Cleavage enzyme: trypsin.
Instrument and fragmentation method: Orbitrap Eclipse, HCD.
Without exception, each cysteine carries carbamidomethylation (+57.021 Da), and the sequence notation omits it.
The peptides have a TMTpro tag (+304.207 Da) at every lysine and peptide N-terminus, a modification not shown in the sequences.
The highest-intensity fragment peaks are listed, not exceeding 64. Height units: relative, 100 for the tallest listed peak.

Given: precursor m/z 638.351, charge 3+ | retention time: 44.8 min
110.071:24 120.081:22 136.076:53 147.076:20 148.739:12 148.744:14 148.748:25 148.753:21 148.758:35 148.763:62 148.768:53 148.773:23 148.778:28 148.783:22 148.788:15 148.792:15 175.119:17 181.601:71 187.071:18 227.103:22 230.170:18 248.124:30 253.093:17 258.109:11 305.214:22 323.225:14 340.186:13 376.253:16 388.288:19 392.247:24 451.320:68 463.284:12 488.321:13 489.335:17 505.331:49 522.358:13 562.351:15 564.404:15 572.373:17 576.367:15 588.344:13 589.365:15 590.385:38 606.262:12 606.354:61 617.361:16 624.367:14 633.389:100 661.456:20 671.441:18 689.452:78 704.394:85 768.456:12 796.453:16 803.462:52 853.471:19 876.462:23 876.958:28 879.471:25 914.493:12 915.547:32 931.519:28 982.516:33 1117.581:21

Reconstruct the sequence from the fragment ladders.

With a charge of 3+, the precursor at m/z 638.351 amounts to 1912.031 Da as a neutral molecule.

The y ions, taken from the C-terminus, build up from water plus a proton (19.018):
y1 175.119: +156.101 = R
y ion 488.321: +313.202 = residues left unassigned
y ion 617.361: +129.040 = E
y ion 704.394: +87.033 = S
y ion 803.462: +99.068 = V
y ion 931.519: +128.057 = Q
y ion 1117.581: +186.062 = tentatively W, or A + D, or E + G, order unknown
Last y ion to MH+: 795.46 = residues left unassigned

b-ion ladder, read starting at the N-terminus, from a single proton (1.007):
b1 392.247: +391.240 = S with the terminal +304.21
b2 505.331: +113.084 = L/I
b3 633.389: +128.058 = Q
b4 796.453: +163.064 = Y
b5 853.471: +57.018 = G
b6 982.516: +129.045 = E

Sequence with mass gaps: SLQYGEQVSE<313.202>R. L stands for leucine or isoleucine, which have the same mass.

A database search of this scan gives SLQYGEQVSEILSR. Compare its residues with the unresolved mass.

ILS accounts for the 313.202 gap (calc. 313.200).
The peptide's calculated mass is 1912.023 Da.

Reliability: almost certain
Peak labels: 136.076 = immonium Y, 175.119 = y1+, 305.214 = tag ion, 392.247 = b1+, 488.321 = y4+, 505.331 = b2+, 617.361 = y5+, 633.389 = b3+, 704.394 = y6+, 768.456 = a4+, 796.453 = b4+, 803.462 = y7+, 853.471 = b5+, 914.493 = y8-NH3+, 931.519 = y8+, 982.516 = b6+, 1117.581 = y10+